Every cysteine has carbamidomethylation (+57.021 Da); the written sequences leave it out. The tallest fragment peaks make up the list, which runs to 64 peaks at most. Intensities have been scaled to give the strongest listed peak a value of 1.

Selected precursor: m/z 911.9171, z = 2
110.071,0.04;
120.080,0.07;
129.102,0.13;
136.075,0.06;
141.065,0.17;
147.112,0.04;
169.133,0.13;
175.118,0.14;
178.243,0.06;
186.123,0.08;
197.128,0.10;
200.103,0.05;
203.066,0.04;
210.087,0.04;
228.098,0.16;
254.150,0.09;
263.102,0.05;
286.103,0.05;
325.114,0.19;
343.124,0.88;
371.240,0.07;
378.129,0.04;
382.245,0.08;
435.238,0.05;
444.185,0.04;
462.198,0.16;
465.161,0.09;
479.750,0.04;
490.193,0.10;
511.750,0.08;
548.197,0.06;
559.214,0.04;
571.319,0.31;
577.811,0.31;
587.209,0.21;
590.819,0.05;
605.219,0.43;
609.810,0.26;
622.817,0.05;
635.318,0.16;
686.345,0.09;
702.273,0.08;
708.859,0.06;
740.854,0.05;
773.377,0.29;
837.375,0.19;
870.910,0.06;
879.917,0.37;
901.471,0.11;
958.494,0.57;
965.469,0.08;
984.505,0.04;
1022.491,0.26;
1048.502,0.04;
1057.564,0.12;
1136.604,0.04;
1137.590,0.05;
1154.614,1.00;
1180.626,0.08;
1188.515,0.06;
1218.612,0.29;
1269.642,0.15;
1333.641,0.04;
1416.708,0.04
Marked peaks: y1 = 175.118 | y3 = 435.238 | y5 = 635.318 | y7 = 837.375 | y8 = 965.469 | y9 = 1022.491 | y9(2+) = 511.750 | y11 = 1218.612 | y11(2+) = 609.810 | y12 = 1333.641 | y13(2+) = 740.854 | b2 = 141.065 | b3 = 228.098 | b4 = 343.124 | b5 = 490.193 | b6 = 605.219 | b7 = 702.273 | b12 = 1188.515 | y3-CH4SO = 371.240 | y5-CH4SO = 571.319 | y6-CH4SO = 686.345 | y7-CH4SO = 773.377 | y8-CH4SO = 901.471 | y9-CH4SO = 958.494 | y9-CH4SO(2+) = 479.750 | y10-CH4SO = 1057.564 | y11-CH4SO = 1154.614 | y11-CH4SO(2+) = 577.811 | y12-CH4SO = 1269.642 | y13-CH4SO = 1416.708 | y13-CH4SO(2+) = 708.859 | b3-H2O = 210.087 | b4-H2O = 325.114 | b6-H2O = 587.209 | a3 = 200.103 | a5 = 462.198 | parent-CH4SO(2+) = 879.917 | internal-PV-CO = 169.133 | internal-GK = 186.123 | internal-PV = 197.128 | internal-SD = 203.066 | internal-PVG = 254.150 | internal-DF = 263.102 | internal-DFD = 378.129 | internal-PVGK = 382.245 | internal-SDFD = 465.161 | immonium F = 120.080
What it could be:
1) (+26.02)-GGSDFDPVGKSDAEIM(+15.99)R [strong, 90%]
Calculated mass: 1821.8203 Da
Precursor mass error: -0.4 ppm
Intensity explained: 90%

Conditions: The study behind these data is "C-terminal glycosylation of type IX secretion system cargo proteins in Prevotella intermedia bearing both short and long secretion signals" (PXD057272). The analysed material came from Prevotella intermedia ATCC 25611 = DSM 20706. Sample conditions: strain: ATCC 25611; medium: brain-heart infusion and tryptic soy broth with hemin, vitamin K and cysteine; time: 24 h growth. The proteins underwent trypsin digestion. Tandem mass spectra were obtained on Orbitrap Fusion Lumos.